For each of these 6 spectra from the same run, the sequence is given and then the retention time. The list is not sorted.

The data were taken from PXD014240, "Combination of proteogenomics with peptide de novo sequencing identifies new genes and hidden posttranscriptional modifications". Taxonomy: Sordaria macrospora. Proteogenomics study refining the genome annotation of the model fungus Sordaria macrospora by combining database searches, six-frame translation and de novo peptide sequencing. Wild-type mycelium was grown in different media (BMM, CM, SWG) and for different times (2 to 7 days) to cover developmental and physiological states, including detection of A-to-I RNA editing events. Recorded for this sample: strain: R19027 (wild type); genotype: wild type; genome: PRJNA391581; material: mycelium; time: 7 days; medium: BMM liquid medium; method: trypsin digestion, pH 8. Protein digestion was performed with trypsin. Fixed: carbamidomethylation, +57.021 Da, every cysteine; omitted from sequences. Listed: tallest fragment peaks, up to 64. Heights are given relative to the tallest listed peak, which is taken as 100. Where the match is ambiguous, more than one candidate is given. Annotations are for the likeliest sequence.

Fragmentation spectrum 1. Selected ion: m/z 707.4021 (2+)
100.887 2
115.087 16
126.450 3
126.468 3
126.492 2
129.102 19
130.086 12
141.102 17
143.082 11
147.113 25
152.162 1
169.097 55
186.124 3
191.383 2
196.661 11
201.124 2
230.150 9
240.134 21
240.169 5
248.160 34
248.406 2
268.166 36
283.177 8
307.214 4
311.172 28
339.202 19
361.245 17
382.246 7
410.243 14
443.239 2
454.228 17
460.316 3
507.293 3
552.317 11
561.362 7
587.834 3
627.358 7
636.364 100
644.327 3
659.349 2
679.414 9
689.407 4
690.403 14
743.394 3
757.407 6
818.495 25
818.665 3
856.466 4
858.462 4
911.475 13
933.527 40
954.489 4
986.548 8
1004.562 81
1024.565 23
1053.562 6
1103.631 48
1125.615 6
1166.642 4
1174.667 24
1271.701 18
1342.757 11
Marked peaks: 147.113 [y1 +K] | 248.160 [y2 +T] | 361.245 [y3 +L] | 460.316 [y4 +V] | 561.362 [y5 +T] | 690.403 [y6 +E] | 818.495 [y7 +K] | 933.527 [y8 +D] | 1004.562 [y9 +A] | 1103.631 [y10 +V] | 552.317 [y10 2+] | 1174.667 [y11 +A] | 587.834 [y11 2+] | 636.364 [y12 2+ +P] | 1342.757 [y13 +A] | 143.082 [b2 +AA] | 240.134 [b3 +P] | 311.172 [b4 +A] | 410.243 [b5 +V] | 954.489 [b10] | 1053.562 [b11 +V] | 1166.642 [b12 +L] | 129.102 [y1-H2O] | 130.086 [y1-NH3] | 230.150 [y2-H2O] | 986.548 [y9-H2O] | 627.358 [y12-H2O 2+] | 115.087 [a2] | 283.177 [a4] | 382.246 [a5] | 141.102 [internal AP-CO] | 169.097 [internal AP] | 201.124 [internal TV] | 268.166 [internal PAV] | 339.202 [internal APAV] | 454.228 [internal PAVAD]
Match: AAPAVADKETVLTK
Confidence: 0.99
RT (min): 21.0

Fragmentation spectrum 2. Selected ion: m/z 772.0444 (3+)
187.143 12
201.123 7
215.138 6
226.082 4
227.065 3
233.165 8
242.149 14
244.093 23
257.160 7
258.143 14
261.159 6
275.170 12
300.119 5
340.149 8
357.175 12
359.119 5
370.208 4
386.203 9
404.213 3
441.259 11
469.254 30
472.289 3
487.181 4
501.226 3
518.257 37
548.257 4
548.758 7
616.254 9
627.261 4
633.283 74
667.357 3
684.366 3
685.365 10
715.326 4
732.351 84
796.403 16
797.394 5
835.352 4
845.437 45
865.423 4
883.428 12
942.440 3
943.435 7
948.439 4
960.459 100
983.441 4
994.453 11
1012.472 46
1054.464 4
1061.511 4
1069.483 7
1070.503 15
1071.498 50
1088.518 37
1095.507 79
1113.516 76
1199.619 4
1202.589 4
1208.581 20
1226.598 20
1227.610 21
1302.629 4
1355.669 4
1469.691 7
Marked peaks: 275.170 [y2 +QK] | 404.213 [y3 +E] | 518.257 [y4 +N] | 633.283 [y5 +N[Deamidated]] | 732.351 [y6 +V] | 845.437 [y7 +L] | 960.459 [y8 +D] | 1088.518 [y9 +Q] | 261.159 [b2 +FL] | 469.254 [b4 +AH] | 667.357 [b6 +PT] | 796.403 [b7 +E] | 883.428 [b8 +S] | 1012.472 [b9 +E] | 1113.516 [b10 +T] | 1226.598 [b11 +L] | 1469.691 [b13 +QD] | 257.160 [y2-H2O] | 258.143 [y2-NH3] | 386.203 [y3-H2O] | 501.226 [y4-NH3] | 616.254 [y5-NH3] | 715.326 [y6-NH3] | 942.440 [y8-H2O] | 943.435 [y8-NH3] | 1070.503 [y9-H2O] | 1071.498 [y9-NH3] | 983.441 [y17-NH3 2+] | 865.423 [b8-H2O] | 994.453 [b9-H2O] | 1095.507 [b10-H2O] | 548.257 [b10-H2O 2+] | 1208.581 [b11-H2O] | 233.165 [a2] | 441.259 [a4] | 187.143 [internal TL-CO] | 215.138 [internal TL] | 242.149 [internal LQ] | 244.093 [internal QD] | 357.175 [internal LQD] | 359.119 [internal N[Deamidated]NE] | 487.181 [internal N[Deamidated]NEQ] | 1227.610 [b11 M+1]
Match: FLAHPTESETLQDLVN[Deamidated]NEQK
Confidence: 0.95
RT (min): 55.4

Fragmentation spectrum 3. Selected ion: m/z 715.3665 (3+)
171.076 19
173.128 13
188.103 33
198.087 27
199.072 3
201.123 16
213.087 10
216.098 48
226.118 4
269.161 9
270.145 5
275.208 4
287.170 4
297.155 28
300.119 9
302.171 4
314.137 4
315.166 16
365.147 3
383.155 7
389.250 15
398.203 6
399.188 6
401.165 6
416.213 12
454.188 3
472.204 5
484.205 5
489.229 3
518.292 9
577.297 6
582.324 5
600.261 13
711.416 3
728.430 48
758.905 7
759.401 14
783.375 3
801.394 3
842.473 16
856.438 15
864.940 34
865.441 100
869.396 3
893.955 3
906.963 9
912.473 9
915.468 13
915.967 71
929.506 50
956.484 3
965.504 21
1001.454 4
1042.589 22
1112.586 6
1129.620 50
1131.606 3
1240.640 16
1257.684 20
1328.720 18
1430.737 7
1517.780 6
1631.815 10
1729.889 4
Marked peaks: 275.208 [y2 +KK] | 389.250 [y3 +N] | 518.292 [y4 +E] | 728.430 [y6 +PL] | 842.473 [y7 +N] | 929.506 [y8 +S] | 1042.589 [y9 +I] | 1129.620 [y10 +S] | 1257.684 [y11 +Q] | 1328.720 [y12 +A] | 758.905 [y14 2+ +ST] | 1631.815 [y15 +D] | 864.940 [y16 2+ +P] | 915.468 [y17 2+ +T] | 216.098 [b2 +NT] | 315.166 [b3 +V] | 416.213 [b4 +T] | 912.473 [y8-NH3] | 1112.586 [y10-NH3] | 956.484 [y18-NH3 2+] | 198.087 [b2-H2O] | 199.072 [b2-NH3] | 297.155 [b3-H2O] | 398.203 [b4-H2O] | 399.188 [b4-NH3] | 869.396 [b9-H2O] | 188.103 [a2] | 287.170 [a3] | 173.128 [internal TV-CO] | 201.123 [internal TV] | 213.087 [internal PD] | 300.119 [internal PDS] | 302.171 [internal TVT] | 314.137 [internal TPD] | 401.165 [internal TPDS] | 472.204 [internal PDSTA] | 582.324 [internal PLENK] | 600.261 [internal PDSTAQ]
Match: NTVTPDSTAQSISNPLENKK
Confidence: 0.99
RT (min): 35.7

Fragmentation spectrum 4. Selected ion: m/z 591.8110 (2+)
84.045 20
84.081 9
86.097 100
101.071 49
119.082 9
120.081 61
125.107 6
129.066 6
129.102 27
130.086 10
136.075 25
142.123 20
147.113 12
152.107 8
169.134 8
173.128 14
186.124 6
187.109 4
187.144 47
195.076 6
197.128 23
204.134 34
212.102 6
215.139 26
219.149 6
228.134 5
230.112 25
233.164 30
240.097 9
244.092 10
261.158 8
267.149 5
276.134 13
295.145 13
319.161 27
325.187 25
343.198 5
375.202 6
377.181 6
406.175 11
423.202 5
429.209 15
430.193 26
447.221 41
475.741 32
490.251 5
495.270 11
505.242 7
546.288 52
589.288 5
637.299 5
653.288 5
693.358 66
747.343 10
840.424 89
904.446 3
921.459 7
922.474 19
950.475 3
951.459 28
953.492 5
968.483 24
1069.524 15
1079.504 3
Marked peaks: 147.113 [y1 +K] | 204.134 [y2 +G] | 319.161 [y3 +N[Deamidated]] | 447.221 [y4 +Q] | 546.288 [y5 +V] | 693.358 [y6 +F] | 840.424 [y7 +F] | 968.483 [y8 +Q] | 1069.524 [y9 +T] | 215.139 [b2 +LT] | 343.198 [b3 +Q] | 129.102 [y1-H2O] | 130.086 [y1-NH3] | 186.124 [y2-H2O] | 187.109 [y2-NH3] | 429.209 [y4-H2O] | 430.193 [y4-NH3] | 951.459 [y8-NH3] | 197.128 [b2-H2O] | 325.187 [b3-H2O] | 187.144 [a2] | 212.102 [internal TQ-H2O] | 228.134 [internal VQ] | 230.112 [internal TQ] | 244.092 [internal QN[Deamidated]] | 267.149 [internal FF-CO] | 276.134 [internal QF] | 295.145 [internal FF] | 375.202 [internal FVQ] | 377.181 [internal TQF] | 423.202 [internal QFF] | 84.045 [immonium Q-NH3] | 84.081 [immonium K-NH3] | 86.097 [immonium L/I] | 101.071 [immonium Q] | 120.081 [immonium F]
Match: LTQFFVQN[Deamidated]GK
Confidence: 0.99
RT (min): 43.2

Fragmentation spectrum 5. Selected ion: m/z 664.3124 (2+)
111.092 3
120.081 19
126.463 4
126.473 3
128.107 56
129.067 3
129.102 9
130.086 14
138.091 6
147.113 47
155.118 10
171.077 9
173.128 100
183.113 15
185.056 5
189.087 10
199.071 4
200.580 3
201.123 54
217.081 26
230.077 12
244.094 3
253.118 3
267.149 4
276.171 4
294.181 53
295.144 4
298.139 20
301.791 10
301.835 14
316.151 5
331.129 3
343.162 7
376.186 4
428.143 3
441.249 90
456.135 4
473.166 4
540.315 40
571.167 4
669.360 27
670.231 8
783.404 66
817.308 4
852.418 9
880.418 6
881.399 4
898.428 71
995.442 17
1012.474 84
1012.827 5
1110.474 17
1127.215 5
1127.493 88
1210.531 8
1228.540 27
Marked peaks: 147.113 [y1 +K] | 294.181 [y2 +F] | 441.249 [y3 +F] | 540.315 [y4 +V] | 669.360 [y5 +E] | 783.404 [y6 +N] | 898.428 [y7 +N[Deamidated]] | 1012.474 [y8 +N] | 1127.493 [y9 +D] | 1228.540 [y10 +T] | 201.123 [b2 +VT] | 316.151 [b3 +D] | 129.102 [y1-H2O] | 130.086 [y1-NH3] | 276.171 [y2-H2O] | 880.418 [y7-H2O] | 881.399 [y7-NH3] | 995.442 [y8-NH3] | 1110.474 [y9-NH3] | 1210.531 [y10-H2O] | 183.113 [b2-H2O] | 298.139 [b3-H2O] | 173.128 [a2] | 189.087 [internal TD-CO] | 199.071 [internal TD-H2O] | 217.081 [internal TD] | 230.077 [internal DN] | 244.094 [internal NE] | 267.149 [internal FF-CO] | 295.144 [internal FF] | 343.162 [internal NEV] | 376.186 [internal EVF] | 120.081 [immonium F]
Match: VTDNN[Deamidated]NEVFFK
Confidence: 0.95
RT (min): 41.3

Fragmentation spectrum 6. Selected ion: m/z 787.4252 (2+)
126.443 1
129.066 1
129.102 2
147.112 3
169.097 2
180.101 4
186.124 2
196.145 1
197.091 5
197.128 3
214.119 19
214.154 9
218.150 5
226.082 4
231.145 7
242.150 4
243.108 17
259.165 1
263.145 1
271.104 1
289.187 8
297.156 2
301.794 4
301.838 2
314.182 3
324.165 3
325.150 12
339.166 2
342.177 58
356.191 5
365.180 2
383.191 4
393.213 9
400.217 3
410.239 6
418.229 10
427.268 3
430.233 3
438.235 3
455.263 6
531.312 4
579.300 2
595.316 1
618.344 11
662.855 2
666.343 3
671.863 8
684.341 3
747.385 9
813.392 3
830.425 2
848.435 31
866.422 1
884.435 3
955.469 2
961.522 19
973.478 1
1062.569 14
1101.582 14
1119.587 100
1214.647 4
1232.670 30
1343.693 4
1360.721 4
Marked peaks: 147.112 [y1 +K] | 218.150 [y2 +A] | 289.187 [y3 +A] | 418.229 [y4 +Q[Deamidated]] | 531.312 [y5 +I] | 618.344 [y6 +S] | 747.385 [y7 +E] | 848.435 [y8 +T] | 961.522 [y9 +L] | 1062.569 [y10 +T] | 1119.587 [y11 +G] | 1232.670 [y12 +I] | 1360.721 [y13 +Q] | 214.119 [b2 +VN] | 342.177 [b3 +Q] | 455.263 [b4 +I] | 129.102 [y1-H2O] | 400.217 [y4-H2O] | 830.425 [y8-H2O] | 1101.582 [y11-H2O] | 1343.693 [y13-NH3] | 671.863 [y13-H2O 2+] | 197.091 [b2-NH3] | 324.165 [b3-H2O] | 325.150 [b3-NH3] | 438.235 [b4-NH3] | 595.316 [b6-H2O] | 186.124 [a2] | 314.182 [a3] | 427.268 [a4] | 214.154 [internal QI-CO] | 242.150 [internal QI] | 243.108 [internal NQ] | 356.191 [internal NQI]
Match: VNQIGTLTESIQ[Deamidated]AAK
Confidence: 0.99
RT (min): 52.8